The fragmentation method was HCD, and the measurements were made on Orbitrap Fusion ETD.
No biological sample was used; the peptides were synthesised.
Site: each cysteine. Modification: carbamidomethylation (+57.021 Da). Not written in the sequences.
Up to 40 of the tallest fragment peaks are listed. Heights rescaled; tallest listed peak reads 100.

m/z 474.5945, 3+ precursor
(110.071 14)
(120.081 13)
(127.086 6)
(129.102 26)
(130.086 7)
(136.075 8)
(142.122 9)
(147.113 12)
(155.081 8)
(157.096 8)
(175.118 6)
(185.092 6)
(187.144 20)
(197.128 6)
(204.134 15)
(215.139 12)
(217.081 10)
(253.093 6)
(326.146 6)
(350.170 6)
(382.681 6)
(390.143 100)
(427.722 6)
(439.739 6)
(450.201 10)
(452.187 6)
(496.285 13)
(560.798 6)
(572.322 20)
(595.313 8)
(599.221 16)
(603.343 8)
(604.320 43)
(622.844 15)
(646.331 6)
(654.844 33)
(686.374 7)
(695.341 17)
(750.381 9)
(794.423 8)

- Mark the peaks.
  y1 +K (147.113) | y2 +G (204.134) | y6 (603.343) | y7 +M(+15.99) (750.381) | y8++ +K (439.739) | y9++ +L (496.285) | y10++ +E (560.798) | y11++ +S (604.320) | y12++ +T (654.844) | b2 +LT (215.139) | y1-H2O (129.102) | y1-NH3 (130.086) | y7-CH4SO (686.374) | y11-CH4SO++ (572.322) | y11-H2O++ (595.313) | y12-CH4SO++ (622.844) | y12-NH3++ (646.331) | b2-H2O (197.128) | a2 (187.144)

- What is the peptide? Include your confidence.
  1. LTSELKM(+15.99)TGLQGK - 0.99

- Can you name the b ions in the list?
  b2.

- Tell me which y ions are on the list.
  y1, y2, y6, y7, y8, y9, y10, y11 and y12.